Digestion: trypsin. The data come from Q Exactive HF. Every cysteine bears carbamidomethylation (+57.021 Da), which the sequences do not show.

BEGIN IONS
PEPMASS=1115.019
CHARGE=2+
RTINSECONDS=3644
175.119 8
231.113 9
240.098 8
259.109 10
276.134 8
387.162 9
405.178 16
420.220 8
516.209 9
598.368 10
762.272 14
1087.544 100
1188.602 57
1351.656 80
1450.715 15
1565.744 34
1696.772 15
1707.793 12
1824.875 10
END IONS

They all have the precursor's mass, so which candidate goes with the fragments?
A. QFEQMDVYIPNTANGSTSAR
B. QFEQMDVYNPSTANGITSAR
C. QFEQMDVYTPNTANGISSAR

Option: C; peptide: QFEQMDVYTPNTANGISSAR. Matched b and y ions by option: 9 for A, 9 for B and 11 for C.

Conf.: very high
What each peak is: 175.119 (y1), 259.109 (b2-NH3), 276.134 (b2), 387.162 (b3-H2O), 405.178 (b3), 420.220 (y4), 516.209 (b4-NH3), 762.272 (b6-NH3), 1087.544 (y11), 1188.602 (y12), 1351.656 (y13), 1450.715 (y14), 1565.744 (y15), 1696.772 (y16), 1824.875 (y17)